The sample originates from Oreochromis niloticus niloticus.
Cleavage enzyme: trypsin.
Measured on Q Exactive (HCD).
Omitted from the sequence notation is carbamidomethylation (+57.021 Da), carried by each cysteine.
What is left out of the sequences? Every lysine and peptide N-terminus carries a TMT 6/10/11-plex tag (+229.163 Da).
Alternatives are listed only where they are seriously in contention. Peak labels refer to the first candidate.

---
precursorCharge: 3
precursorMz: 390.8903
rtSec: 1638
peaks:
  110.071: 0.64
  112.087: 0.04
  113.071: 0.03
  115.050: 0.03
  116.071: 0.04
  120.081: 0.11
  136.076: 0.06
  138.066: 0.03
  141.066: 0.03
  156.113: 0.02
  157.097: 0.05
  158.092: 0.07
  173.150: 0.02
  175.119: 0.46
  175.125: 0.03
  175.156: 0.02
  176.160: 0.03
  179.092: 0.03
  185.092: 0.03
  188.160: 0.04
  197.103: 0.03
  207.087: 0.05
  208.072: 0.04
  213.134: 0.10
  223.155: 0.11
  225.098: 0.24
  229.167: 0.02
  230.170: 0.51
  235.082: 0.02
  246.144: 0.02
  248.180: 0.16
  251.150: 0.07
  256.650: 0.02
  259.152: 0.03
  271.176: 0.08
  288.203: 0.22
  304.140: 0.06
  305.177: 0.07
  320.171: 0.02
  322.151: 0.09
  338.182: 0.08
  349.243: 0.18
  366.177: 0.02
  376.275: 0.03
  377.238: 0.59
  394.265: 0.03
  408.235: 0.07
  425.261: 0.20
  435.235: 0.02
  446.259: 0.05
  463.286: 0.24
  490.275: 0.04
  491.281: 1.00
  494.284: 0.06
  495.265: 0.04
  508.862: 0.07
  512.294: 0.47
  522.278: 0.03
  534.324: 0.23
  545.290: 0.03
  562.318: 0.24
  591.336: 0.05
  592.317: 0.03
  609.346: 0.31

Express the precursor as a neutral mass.
Mass (neutral) 1169.649 Da, computed as (m/z − 1.00728) × 3.

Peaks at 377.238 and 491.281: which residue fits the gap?
The gap is 114.043, which matches asparagine (N), residue mass 114.043.

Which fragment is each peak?
y1 (175.12), y2 (288.20), y3 (425.26), y3++ (213.13), y4 (512.29), y4++ (256.65), y5 (609.35), y5++ (305.18), b1 (377.24), b2 (491.28), b3 (562.32), y1-NH3 (158.09), y2-NH3 (271.18), y3-NH3 (408.24), y4-H2O (494.28), y4-NH3 (495.27), y5-H2O (591.34), y5-NH3 (592.32), b3-NH3 (545.29), a1 (349.24), a2 (463.29), a3 (534.32), PS-CO internal (157.10), PS internal (185.09), SH-CO internal (197.10), SH-H2O internal (207.09), HI-CO internal (223.16), SH internal (225.10), HI internal (251.15), PSH-H2O internal (304.14), SHI-H2O internal (320.17), PSH internal (322.15), SHI internal (338.18), PSHI internal (435.24), imm. H (110.07), imm. R-NH3 (112.09), imm. F (120.08), tag ion (230.17)

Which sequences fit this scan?
FNAPSHIR
Match confidence: confident, 99%
Other possibilities: none found

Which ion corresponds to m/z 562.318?
Assignment for m/z 562.318: b3, i.e. the first 3 residues (FNA), charge 1+.